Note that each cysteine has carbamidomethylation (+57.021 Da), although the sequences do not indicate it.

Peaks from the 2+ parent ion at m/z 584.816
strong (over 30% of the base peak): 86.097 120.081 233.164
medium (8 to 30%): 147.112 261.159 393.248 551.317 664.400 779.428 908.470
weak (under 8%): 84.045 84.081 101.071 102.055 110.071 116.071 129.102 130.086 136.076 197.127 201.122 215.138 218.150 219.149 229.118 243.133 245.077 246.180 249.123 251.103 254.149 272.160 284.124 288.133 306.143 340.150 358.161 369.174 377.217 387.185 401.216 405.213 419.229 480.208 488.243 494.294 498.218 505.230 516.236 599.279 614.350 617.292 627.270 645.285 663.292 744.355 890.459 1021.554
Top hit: FLEDLGTFVK
Conf.: almost certain
PTMs: none; Calculated monoisotopic mass: 1167.6176 Da; Protein: Complement component 1 Q subcomponent-binding protein, mitochondrial (c1qbp, F1R3F7); Location: 259-268; Measured neutral mass: 1167.617 Da; Order not fixed by the main ion series: none
Assigned peaks:
m/z 84.05: immonium E-H2O
m/z 84.08: immonium K-NH3
m/z 86.10: immonium L/I
m/z 102.06: immonium E
m/z 120.08: immonium F
m/z 129.10: y1-H2O
m/z 130.09: y1-NH3
m/z 147.11: y1
m/z 201.12: int. DL-CO
m/z 215.14: int. LE-CO
m/z 229.12: int. DL
m/z 233.16: a2
m/z 243.13: int. LE
m/z 245.08: int. ED
m/z 246.18: y2
m/z 249.12: int. TF
m/z 254.15: int. LGT-H2O
m/z 261.16: b2
m/z 272.16: int. LGT
m/z 288.13: int. GTF-H2O
m/z 306.14: int. GTF
m/z 340.15: int. LED-H2O
m/z 358.16: int. LED
m/z 387.19: int. DLGT
m/z 393.25: y3
m/z 405.21: int. GTFV
m/z 419.23: int. LGTF
m/z 494.29: y4
m/z 505.23: b4
m/z 551.32: y5
m/z 664.40: y6
m/z 779.43: y7
m/z 890.46: y8-H2O
m/z 908.47: y8
m/z 1021.55: y9

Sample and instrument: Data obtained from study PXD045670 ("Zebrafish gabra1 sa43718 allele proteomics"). Source species: Danio rerio. Proteomics of whole brain homogenates from zebrafish larvae carrying the gabra1 sa43718 nonsense allele compared with wildtype siblings. Pools of nine brains per genotype with two biological replicates were analysed to find proteins with abnormal expression after loss of gabra1 function. Conditions of this sample: material: whole brain homogenate. Peptides were produced with trypsin as the protease. Spectrometer: Q Exactive.